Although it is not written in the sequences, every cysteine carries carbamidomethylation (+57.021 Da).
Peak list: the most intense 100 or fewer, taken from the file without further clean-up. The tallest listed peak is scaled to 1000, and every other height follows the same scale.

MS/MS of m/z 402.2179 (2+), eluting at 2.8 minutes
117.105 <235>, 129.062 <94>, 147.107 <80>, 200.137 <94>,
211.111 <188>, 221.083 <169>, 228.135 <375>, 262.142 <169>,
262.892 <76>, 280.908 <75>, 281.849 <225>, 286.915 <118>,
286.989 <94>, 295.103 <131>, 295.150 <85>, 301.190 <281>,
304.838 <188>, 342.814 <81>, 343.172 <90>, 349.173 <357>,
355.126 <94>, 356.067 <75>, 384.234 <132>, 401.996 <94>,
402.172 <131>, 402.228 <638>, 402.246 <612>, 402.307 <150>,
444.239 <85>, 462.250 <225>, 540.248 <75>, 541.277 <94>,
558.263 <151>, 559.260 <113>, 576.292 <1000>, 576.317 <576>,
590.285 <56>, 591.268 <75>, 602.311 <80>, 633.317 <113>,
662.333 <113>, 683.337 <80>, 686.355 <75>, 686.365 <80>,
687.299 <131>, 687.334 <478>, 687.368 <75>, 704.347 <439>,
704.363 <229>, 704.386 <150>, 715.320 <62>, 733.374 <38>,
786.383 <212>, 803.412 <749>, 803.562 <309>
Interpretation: VQNLSDK (secure)
PTMs: none
Calculated mass: 802.4185 Da
Mass error: +3.4 ppm
Explained intensity: 30%
Order not fixed by the main ion series: D6-K7
Fragment assignments:
* 200.14 = a2+
* 211.11 = b2-NH3+
* 228.14 = b2+
* 262.14 = y2+
* 349.17 = y3+
* 444.24 = y4-H2O+
* 462.25 = y4+
* 576.29 = y5+
* 686.36 = y6-H2O+
* 687.33 = y6-NH3+
* 704.36 = y6+

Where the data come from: The sample was prepared from Pseudomonas syringae. Secretome of Pseudomonas syringae pv. actinidiae biovar 3 was compared after 24 h in hrp-inducing minimal medium with or without kiwifruit or tomato leaf extract. The study asks how plant signals and temperature affect type III secretion and protein secretion. Culture supernatants concentrated (3 kDa), acetone precipitated, solubilized in urea/thiourea/CHAPS, trypsin digested; micro-LC C18, TripleTOF 5600+, DDA and DIA (SWATH) label-free. Sample details: material: culture supernatant (secretome); medium: hrp-inducing minimal medium (HIM). The proteins underwent trypsin digestion. Instrument for these spectra: TripleTOF 5600.